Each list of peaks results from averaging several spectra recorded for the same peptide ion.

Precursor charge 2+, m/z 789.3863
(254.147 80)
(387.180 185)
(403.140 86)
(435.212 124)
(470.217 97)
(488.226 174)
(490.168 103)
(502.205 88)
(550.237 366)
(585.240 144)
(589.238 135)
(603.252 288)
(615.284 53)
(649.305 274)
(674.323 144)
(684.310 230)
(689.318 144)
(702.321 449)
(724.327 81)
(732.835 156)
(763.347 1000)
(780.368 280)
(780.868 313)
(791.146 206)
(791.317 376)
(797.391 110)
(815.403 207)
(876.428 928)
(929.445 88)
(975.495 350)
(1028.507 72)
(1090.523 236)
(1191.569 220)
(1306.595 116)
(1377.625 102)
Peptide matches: {"LSADTDVINVDGGSSK": 0.99}
PTMs: none
Bond coverage: 11 of 15
Residues the ladder does not order: G12-K16
Annotated peaks:
763.347: y8
876.428: y9
702.321: b7
550.237: y6
975.495: y10
780.868: prec-NH3^2
603.252: b6
780.368: prec-H2O^2
649.305: y7
1090.523: y11
684.310: b7-H2O
1191.569: y12
815.403: b8
387.180: b4
488.226: b5
732.835: y15^2
674.323: a7
689.318: y14^2
585.240: b6-H2O
435.212: y5
1306.595: y13
797.391: b8-H2O
1377.625: y14
470.217: b5-H2O
929.445: b9
403.140: internal ADTD
724.327: y15-NH3^2
254.147: b3-H2O
1028.507: b10

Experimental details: Sample from Zea mays. Precursors were fragmented using CID.